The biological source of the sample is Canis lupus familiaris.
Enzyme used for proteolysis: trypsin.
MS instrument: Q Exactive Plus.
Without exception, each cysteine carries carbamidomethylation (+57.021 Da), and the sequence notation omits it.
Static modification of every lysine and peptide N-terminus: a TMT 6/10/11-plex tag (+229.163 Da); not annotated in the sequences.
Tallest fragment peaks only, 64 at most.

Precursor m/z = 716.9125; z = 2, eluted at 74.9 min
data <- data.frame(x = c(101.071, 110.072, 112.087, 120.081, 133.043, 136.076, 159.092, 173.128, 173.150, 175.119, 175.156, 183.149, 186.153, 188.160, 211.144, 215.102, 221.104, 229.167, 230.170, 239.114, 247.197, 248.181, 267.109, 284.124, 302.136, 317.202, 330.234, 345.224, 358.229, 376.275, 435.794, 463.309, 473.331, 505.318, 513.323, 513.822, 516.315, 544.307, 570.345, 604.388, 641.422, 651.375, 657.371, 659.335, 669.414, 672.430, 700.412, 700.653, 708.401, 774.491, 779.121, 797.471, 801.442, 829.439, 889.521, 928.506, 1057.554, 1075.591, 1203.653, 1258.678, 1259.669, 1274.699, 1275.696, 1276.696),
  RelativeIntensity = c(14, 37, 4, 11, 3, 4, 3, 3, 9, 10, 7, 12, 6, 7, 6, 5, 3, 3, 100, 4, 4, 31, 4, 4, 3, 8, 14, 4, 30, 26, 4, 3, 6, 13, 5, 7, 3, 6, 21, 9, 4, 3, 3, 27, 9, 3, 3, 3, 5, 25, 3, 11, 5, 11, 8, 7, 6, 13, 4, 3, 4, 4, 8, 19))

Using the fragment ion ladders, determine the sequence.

The precursor sits at m/z 716.9125 with charge 2+, so the neutral mass is 1431.810 Da.

y ladder as read from the C-terminus, with water plus a proton (19.018) as the base:
y1 376.275: +357.257 = K(+229.16)
y2 505.318: +129.043 = E
y3 604.388: +99.070 = V
y5 774.491: +170.103 = tentatively A + V, or G + L/I, order unknown
y6 889.521: +115.030 = D
y7 1075.591: +186.070 = W
Remaining mass between the last y ion and MH+: 357.23 = Q with the terminal +229.16

In the b series, reading runs from the N-terminus and begins at a proton (1.007):
b1 358.229: +357.222 = Q with the terminal +229.16
b2 544.307: +186.078 = W
b3 659.335: +115.028 = D
b5 829.439: +170.104 = tentatively A + V, or G + L/I, order unknown
b6 928.506: +99.067 = V
b7 1057.554: +129.048 = E
End of the b ladder to MH+ - H2O: 357.25 = K(+229.16)

The steps fix QWD[170.104]VEK, where a mass stands for residues that they leave open.

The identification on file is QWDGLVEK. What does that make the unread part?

- GL: calculated 170.106, observed 170.104
The peptide's calculated mass is 1431.813 Da.

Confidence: 99%
Fragment ions: y1 = 376.275; y2 = 505.318; y3 = 604.388; y5 = 774.491; y6 = 889.521; y7 = 1075.591; b1 = 358.229; b2 = 544.307; b3 = 659.335; b5 = 829.439; b6 = 928.506; b7 = 1057.554; a1 = 330.234; a2 = 516.315; a5 = 801.442; precursor-NH3^2 = 708.401; imm Q = 101.071; imm W = 159.092; cleaved tag = 230.170